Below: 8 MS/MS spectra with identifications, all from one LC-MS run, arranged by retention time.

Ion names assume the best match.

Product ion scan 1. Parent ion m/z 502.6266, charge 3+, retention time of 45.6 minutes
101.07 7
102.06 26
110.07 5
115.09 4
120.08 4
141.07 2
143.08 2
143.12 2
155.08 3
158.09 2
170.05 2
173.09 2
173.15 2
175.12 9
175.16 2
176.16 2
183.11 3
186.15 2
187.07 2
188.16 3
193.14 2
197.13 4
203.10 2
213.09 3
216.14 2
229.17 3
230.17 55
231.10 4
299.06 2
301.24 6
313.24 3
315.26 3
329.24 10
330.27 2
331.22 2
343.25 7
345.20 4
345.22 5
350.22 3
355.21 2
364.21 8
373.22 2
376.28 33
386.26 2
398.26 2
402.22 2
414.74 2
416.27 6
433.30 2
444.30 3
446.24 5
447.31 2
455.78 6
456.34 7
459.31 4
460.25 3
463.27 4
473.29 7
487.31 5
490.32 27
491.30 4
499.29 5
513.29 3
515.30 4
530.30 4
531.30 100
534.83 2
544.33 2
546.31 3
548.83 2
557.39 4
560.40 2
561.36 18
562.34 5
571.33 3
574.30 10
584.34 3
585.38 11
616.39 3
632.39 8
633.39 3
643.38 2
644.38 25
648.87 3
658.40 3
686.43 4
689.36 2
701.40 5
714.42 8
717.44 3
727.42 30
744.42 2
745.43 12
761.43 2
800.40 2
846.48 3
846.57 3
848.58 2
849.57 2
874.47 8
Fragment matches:
531.30  b3
230.17  intact tag
376.28  y1
727.42  b5-H2O
490.32  y2
644.38  b4
561.36  y3
745.43  b5
329.24  b1
632.39  y4
874.47  b6
473.29  y2-NH3
416.27  b2
301.24  a1
115.09  internal AA-CO
231.10  internal TQ(+0.98)
846.48  a6
717.44  a5
513.29  b3-H2O
213.09  internal TQ(+0.98)-H2O
544.33  y3-NH3
761.43  y5
398.26  b2-H2O
143.08  internal AA
203.10  internal TQ(+0.98)-CO
Matches:
1. (+229.16)-VSDLTQ(+0.98)AANK(+229.16)	confident
Chemical formula: C59[13C]8H114N14[15N]2O22
Calculated mass: 1504.8503 Da
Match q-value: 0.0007
Observed mass: 1504.858 Da

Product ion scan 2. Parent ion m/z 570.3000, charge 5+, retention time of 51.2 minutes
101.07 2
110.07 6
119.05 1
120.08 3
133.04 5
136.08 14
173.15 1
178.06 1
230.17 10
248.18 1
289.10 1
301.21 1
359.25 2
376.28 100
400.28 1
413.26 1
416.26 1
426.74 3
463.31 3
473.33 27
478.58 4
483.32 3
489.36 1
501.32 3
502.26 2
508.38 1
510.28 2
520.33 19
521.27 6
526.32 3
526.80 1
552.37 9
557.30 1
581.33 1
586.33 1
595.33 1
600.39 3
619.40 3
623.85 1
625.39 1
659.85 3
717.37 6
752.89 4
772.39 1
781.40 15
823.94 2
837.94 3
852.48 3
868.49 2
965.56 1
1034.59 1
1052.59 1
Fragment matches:
376.28  y1
473.33  a3
520.33  y3
781.40  b13++
136.08  immonium Y
230.17  intact tag
521.27  b13+++
110.07  immonium H
717.37  b11++
133.04  immonium C(cam)
478.58  b11+++
752.89  b12++
619.40  y4
426.74  b6++
463.31  y2
600.39  b4
483.32  b3-H2O
659.85  b10++
852.48  b6
501.32  b3
837.94  b14++
101.07  immonium Q
502.26  b12+++
359.25  y1-NH3
965.56  b7
1052.59  b8
586.33  b9-H2O++
289.10  internal C(+57.02)Q
526.80  b8++
1034.59  b8-H2O
595.33  b9++
772.39  b13-H2O++
400.28  b2
Matches:
1. (+229.16)-GLTVHDLSHEDAGLYTC(+57.02)QVGSK(+229.16) at M+2	confident
Chemical formula: C117[13C]8H199N31[15N]2O40S
Calculated mass: 2844.4482 Da
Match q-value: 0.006
Observed mass: 2846.464 Da (M+2 peak)

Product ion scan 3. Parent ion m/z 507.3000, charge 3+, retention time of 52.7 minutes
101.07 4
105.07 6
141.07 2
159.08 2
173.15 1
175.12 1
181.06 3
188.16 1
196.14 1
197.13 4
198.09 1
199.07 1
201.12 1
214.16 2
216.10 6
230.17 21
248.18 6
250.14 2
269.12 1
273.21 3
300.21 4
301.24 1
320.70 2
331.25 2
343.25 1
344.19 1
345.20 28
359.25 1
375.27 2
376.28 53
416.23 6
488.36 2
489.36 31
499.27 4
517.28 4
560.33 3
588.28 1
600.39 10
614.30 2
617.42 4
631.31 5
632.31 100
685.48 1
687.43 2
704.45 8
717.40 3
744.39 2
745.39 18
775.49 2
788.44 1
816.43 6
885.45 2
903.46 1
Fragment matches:
632.31  b4
376.28  y1
489.36  y2
345.20  b1
230.17  intact tag
745.39  b5
600.39  y3-NH3
704.45  y4
216.10  internal SQ
416.23  b2
816.43  b6
101.07  immonium Q
617.42  y3
517.28  b3
499.27  b3-H2O
717.40  a5
614.30  b4-H2O
885.45  b7-H2O
159.08  internal AS
141.07  internal AS-H2O
775.49  y5
687.43  y4-NH3
903.46  b7
788.44  a6
198.09  internal SQ-H2O
359.25  y1-NH3
Matches:
1. (+229.16)-N(+0.98)ATDIASQIK(+229.16)	confident
Chemical formula: C60[13C]8H116N14[15N]2O22
Calculated mass: 1518.8659 Da
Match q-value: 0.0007
Observed mass: 1518.878 Da

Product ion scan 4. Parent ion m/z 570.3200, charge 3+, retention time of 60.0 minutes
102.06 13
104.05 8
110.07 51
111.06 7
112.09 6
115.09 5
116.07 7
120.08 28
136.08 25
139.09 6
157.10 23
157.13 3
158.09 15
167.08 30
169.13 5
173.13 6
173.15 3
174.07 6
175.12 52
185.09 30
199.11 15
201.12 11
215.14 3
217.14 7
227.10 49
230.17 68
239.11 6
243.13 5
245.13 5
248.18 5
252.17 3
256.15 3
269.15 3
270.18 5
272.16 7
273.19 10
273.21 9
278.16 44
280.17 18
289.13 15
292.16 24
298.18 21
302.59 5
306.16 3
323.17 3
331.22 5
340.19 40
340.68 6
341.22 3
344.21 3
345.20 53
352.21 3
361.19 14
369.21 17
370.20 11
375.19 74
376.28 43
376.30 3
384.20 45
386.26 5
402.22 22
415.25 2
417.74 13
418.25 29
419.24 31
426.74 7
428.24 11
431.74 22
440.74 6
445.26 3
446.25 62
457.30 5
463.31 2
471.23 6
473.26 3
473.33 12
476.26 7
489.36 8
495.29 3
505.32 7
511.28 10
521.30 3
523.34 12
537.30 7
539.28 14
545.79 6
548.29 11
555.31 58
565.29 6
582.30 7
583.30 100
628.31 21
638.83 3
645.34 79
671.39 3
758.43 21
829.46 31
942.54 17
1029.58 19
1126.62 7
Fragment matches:
583.30  b3
645.34  y5
375.19  b5-H2O++
230.17  intact tag
446.25  b2
555.31  a3
345.20  b1
175.12  y1
110.07  immonium H
227.10  internal PE
384.20  b5++
340.19  internal IPE
829.46  y7
419.24  y3
185.09  internal PS
167.08  internal PS-H2O
418.25  a2
292.16  b3++
157.10  internal PS-CO
402.22  y3-NH3
431.74  b6-H2O++
628.31  y5-NH3
298.18  internal PSL
758.43  y6
1029.58  y9
280.17  internal PSL-H2O
942.54  y8
369.21  internal PSLA
199.11  internal PE-CO
289.13  y2-NH3
158.09  y1-NH3
102.06  immonium E
428.24  b2-H2O
548.29  y4
201.12  internal SL
104.05  immonium M
1126.62  y10
272.16  internal SLA
217.14  internal LM-CO
476.26  b7++
440.74  b6++
112.09  immonium R-NH3
565.29  b3-H2O
239.11  internal TH
173.13  internal SL-CO
340.68  b4++
471.23  internal PELM
245.13  internal LM
243.13  internal EL
306.16  y2
215.14  internal EL-CO
323.17  y5++
Matches:
1. (+229.16)-DTHPSLAIPELMR	probable
Chemical formula: C72[13C]4H126N19[15N]O22S
Calculated mass: 1707.9181 Da
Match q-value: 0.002
Observed mass: 1707.938 Da
Termini: one end was not made by the enzyme

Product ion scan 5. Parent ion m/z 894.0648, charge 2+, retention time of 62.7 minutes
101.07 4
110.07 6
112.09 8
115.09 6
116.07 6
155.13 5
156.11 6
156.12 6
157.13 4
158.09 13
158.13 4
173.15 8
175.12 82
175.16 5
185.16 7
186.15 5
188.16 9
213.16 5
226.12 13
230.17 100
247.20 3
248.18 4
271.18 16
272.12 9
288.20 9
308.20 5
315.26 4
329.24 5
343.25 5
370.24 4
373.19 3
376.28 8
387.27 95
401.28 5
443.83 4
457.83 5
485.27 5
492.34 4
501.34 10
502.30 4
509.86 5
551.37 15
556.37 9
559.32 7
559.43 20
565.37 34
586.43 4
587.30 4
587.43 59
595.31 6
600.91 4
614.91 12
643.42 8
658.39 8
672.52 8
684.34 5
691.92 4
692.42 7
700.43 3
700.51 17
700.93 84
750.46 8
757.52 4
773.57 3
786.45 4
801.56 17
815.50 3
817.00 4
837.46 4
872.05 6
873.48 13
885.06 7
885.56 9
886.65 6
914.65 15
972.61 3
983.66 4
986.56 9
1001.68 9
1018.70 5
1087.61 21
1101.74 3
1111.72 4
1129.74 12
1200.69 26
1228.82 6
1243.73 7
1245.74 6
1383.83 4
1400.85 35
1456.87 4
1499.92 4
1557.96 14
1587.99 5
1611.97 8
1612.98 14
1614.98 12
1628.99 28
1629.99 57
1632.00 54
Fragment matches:
230.17  intact tag
387.27  y3
700.93  b9++
175.12  y1
587.43  b1
1400.85  b9
565.37  b6++
1200.69  y11
1087.61  y10
559.43  a1
700.51  b2
801.56  b3
271.18  y2-NH3
914.65  b4
873.48  y8
158.09  y1-NH3
614.91  b7++
1129.74  b6
1001.68  b5
288.20  y2
885.56  p-NH3++
556.37  b6-H2O++
986.56  y9
272.12  internal VGD
672.52  a2
750.46  b10++
658.39  y6
643.42  b8++
112.09  immonium R-NH3
692.42  b9-NH3++
885.06  p-H2O++
185.16  internal VL-CO
559.32  y5
886.65  a4
213.16  internal VL
485.27  y4-NH3
502.30  y4
370.24  y3-NH3
691.92  b9-H2O++
1499.92  b10
1111.72  b6-H2O
1383.83  b9-NH3
983.66  b5-H2O
101.07  immonium Q
786.45  y7
773.57  a3
1101.74  a6
Matches:
1. (+229.16)-K(+229.16)ITLSQVGDVLR	confident
Chemical formula: C74[13C]8H145N19[15N]2O22
Calculated mass: 1786.1082 Da
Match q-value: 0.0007
Observed mass: 1786.115 Da
Termini: one end was not made by the enzyme

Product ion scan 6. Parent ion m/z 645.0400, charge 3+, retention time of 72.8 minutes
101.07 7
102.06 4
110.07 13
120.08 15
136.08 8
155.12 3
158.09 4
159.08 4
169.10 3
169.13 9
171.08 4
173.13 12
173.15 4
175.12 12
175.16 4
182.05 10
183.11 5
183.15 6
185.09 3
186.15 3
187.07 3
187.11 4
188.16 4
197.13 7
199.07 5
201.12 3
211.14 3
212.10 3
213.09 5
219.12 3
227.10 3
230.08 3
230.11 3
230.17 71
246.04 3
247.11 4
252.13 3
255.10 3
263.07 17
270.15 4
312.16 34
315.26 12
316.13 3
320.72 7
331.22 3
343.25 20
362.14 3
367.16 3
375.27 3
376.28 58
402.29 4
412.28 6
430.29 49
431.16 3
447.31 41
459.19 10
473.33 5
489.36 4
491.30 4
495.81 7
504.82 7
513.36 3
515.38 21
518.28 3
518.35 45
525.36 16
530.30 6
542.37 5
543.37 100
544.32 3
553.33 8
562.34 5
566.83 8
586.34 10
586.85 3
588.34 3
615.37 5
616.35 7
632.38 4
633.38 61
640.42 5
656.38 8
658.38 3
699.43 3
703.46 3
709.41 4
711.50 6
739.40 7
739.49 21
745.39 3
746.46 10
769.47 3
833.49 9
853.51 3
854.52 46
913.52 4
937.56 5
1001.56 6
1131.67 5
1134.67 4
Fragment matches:
543.37  b3
230.17  intact tag
633.38  y4
376.28  y1
430.29  b2
854.52  b6
518.35  y3
447.31  y2
312.16  internal PVD
739.49  b5
515.38  a3
343.25  b1
263.07  internal DM(+15.99)
525.36  b3-H2O
173.13  internal SI-CO
315.26  a1
459.19  internal PVDM(+15.99)
746.46  y5
169.13  internal PV-CO
833.49  y6
616.35  y4-NH3
197.13  internal PV
1001.56  b7
711.50  a5
412.28  b2-H2O
183.15  internal IP-CO
640.42  b4
937.56  b7-CH4SO
615.37  y4-H2O
183.11  internal SI-H2O
187.11  internal VS
159.08  internal N(+0.98)A-CO
402.29  a2
247.11  internal M(+15.99)V
201.12  internal SI
187.07  internal N(+0.98)A
362.14  internal VDM(+15.99)
169.10  internal VS-H2O
211.14  internal IP
219.12  internal M(+15.99)V-CO
Matches:
1. (+229.16)-ISIPVDM(+15.99)VSIN(+0.98)AAK(+229.16)	confident
Chemical formula: C80[13C]8H151N17[15N]2O26S
Calculated mass: 1932.1007 Da
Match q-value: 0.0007
Observed mass: 1932.098 Da

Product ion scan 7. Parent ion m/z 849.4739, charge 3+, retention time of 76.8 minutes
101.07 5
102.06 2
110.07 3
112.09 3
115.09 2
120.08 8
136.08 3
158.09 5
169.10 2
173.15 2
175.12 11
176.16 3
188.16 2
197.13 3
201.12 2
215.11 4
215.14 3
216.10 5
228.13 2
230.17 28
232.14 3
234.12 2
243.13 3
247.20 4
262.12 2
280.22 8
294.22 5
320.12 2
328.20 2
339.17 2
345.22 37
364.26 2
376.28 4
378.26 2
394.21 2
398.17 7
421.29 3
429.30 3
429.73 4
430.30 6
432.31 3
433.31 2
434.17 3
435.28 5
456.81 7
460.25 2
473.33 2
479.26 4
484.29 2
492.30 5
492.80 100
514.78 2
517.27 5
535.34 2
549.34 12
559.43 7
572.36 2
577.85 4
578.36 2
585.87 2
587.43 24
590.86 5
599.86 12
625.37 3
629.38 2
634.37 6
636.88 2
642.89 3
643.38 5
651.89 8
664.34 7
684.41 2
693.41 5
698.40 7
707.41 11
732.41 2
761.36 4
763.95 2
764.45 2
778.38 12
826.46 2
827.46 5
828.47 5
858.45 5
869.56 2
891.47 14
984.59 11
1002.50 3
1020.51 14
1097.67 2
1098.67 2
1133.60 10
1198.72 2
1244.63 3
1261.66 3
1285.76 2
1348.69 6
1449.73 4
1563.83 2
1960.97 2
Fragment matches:
492.80  b5++
345.22  y3
230.17  intact tag
587.43  b1
1020.51  y9
891.47  y8
778.38  y7
599.86  b7++
549.34  b6++
175.12  y1
984.59  b5
707.41  b9++
1133.60  y10
120.08  immonium F
559.43  a1
698.40  b9-H2O++
398.17  internal PAND
664.34  y6
634.37  b8-H2O++
1348.69  y12
294.22  b1++
435.28  b4++
643.38  b8++
101.07  immonium Q
590.86  b7-H2O++
517.27  y5
158.09  y1-NH3
828.47  b11++
216.10  internal SQ
1449.73  y13
761.36  y7-NH3
215.11  y2-NH3
1244.63  y11-NH3
232.14  y2
197.13  internal IT-H2O
112.09  immonium R-NH3
243.13  internal LE
434.17  internal NFGD
1261.66  y11
1002.50  y9-H2O
215.14  internal IT
320.12  internal FGD
378.26  b3++
328.20  y3-NH3
102.06  immonium E
262.12  internal NF
764.45  b10++ isotope
228.13  internal IN
869.56  b4
484.29  b5-NH3++
763.95  b10++
1098.67  b6 isotope
234.12  internal NF-CO
1198.72  b7
169.10  internal PA
460.25  y4
1285.76  b8
1097.67  b6
Matches:
1. (+229.16)-K(+229.16)PANDITSQLEINFGDLGR	confident
Chemical formula: C106[13C]8H186N28[15N]2O35
Calculated mass: 2545.3906 Da
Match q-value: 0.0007
Observed mass: 2545.400 Da

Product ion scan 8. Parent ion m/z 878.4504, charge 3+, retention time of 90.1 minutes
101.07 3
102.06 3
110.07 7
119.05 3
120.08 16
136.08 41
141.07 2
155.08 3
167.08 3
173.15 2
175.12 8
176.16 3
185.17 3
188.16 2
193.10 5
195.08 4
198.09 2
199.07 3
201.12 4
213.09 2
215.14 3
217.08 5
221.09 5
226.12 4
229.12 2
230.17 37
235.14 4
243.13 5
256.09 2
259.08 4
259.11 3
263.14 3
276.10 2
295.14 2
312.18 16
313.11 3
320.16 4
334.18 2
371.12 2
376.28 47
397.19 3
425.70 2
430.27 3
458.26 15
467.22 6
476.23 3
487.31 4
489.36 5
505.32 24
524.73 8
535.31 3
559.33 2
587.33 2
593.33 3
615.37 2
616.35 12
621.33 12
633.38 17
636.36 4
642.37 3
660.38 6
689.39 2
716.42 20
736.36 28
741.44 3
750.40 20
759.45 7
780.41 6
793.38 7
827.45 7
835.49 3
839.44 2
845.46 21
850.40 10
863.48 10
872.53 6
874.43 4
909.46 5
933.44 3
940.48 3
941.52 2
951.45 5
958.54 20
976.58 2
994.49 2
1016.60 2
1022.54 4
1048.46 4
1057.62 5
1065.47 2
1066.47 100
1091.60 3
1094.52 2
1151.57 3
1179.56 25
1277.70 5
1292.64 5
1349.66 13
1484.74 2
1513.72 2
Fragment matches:
1066.47  b8
376.28  y1
136.08  immonium Y
230.17  intact tag
736.36  b4
1179.56  b9
505.32  y2
845.46  y5-CH4SO
958.54  y6-CH4SO
716.42  y4-CH4SO
633.38  y3
458.26  b2
1349.66  b11
621.33  b3
616.35  y3-NH3
850.40  b6
793.38  b5
780.41  y4
1292.64  b10
1057.62  y7-CH4SO
193.10  internal GY-CO
243.13  internal LE
951.45  b7
909.46  y5
221.09  internal GY
217.08  internal TD
1277.70  y9-CH4SO
1048.46  b8-H2O
1022.54  y6
201.12  internal DI-CO
320.16  internal GYV
487.31  y2-H2O
235.14  internal YV-CO
102.06  immonium E
101.07  immonium Q
263.14  internal YV
215.14  internal LE-CO
430.27  a2
940.48  y15-H2O++
1151.57  a9
199.07  internal TD-H2O
593.33  a3
933.44  b7-H2O
615.37  y3-H2O
334.18  internal IGY
229.12  internal DI
276.10  internal M(+15.99)Q
Matches:
1. (+229.16)-PMYDGGTDIIGYVLEM(+15.99)QEK(+229.16)	confident
Chemical formula: C111[13C]8H187N23[15N]2O37S2
Calculated mass: 2632.3170 Da
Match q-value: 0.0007
Observed mass: 2632.329 Da

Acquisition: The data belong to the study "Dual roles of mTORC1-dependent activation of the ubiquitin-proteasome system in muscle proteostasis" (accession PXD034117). Material from Mus musculus was analysed. Experimental condition: material: skeletal muscle. The enzyme used for digestion was trypsin. The data come from Q Exactive HF.